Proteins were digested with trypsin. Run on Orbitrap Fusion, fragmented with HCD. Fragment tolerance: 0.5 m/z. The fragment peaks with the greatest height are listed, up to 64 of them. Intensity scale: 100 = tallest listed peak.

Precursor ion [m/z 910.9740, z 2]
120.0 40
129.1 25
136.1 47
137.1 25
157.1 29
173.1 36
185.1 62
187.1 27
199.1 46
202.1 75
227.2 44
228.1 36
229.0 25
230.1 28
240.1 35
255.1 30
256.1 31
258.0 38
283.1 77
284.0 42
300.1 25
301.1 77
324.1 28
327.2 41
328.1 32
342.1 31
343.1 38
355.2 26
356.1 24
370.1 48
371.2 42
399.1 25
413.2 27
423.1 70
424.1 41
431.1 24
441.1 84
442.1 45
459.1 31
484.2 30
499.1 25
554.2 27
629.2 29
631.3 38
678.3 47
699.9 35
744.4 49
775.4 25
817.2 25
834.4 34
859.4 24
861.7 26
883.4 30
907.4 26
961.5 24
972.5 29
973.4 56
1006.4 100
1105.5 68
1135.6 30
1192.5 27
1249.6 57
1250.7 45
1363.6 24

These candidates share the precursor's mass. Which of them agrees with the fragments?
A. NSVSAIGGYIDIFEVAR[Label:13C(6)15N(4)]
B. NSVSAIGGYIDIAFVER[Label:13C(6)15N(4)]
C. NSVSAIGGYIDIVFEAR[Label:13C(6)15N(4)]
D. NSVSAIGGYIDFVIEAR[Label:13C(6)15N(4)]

Best fit: A
Totals of matched b and y ions: 15 for A, 13 for B, 13 for C and 12 for D.

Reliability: near certain
Explained peaks: b5-H2O at 441.1, b3-H2O at 283.1, b3 at 301.1, b2 at 202.1, y1 at 185.1, y11 at 1249.6, y6 at 744.4, b4-H2O at 370.1, imm. Y at 136.1, y11 iso1 at 1250.7, imm. F at 120.0, y5 at 631.3, b5 at 459.1, y2 at 256.1, y9 at 1135.6, y4 at 484.2, b7 at 629.2, y8 at 972.5, b6-H2O at 554.2, y10 at 1192.5, y3 at 355.2, a5 at 431.1, y7 at 859.4